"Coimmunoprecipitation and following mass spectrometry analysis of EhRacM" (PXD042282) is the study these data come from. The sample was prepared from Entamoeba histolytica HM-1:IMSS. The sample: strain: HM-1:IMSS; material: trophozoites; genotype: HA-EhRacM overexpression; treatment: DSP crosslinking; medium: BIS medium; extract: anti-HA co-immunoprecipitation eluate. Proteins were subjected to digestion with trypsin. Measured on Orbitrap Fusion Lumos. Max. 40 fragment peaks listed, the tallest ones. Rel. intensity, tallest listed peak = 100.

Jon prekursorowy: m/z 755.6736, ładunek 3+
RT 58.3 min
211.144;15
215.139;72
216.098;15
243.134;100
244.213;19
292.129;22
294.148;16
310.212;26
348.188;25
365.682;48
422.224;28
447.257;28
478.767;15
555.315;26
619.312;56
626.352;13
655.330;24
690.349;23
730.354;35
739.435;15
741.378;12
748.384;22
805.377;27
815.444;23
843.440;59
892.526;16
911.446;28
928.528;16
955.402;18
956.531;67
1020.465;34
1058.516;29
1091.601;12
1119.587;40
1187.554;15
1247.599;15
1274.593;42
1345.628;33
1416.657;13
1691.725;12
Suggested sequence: IEIAM[Oxidation]DC[Carbamidomethyl]AASEFYNEETKK
Assignment confidence: near certain
Other candidates: none close
Formula: C96H149N23O36S2 | Calculated monoisotopic mass: 2263.9977 Da | Error: +0.6 ppm | Intensity explained: 33% | Bonds covered: 10 of 18 | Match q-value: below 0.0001 | Source protein: Enolase 1 (ENO, P51555) | Protein positions: 238-256
Fragment annotation: 748.38 y6 | 911.45 y7 | 1058.52 y8 | 1187.55 y9 | 1274.59 y10 | 1345.63 y11 | 1416.66 y12 | 1691.73 y14 | 955.40 y16^2 | 243.13 b2 | 215.14 a2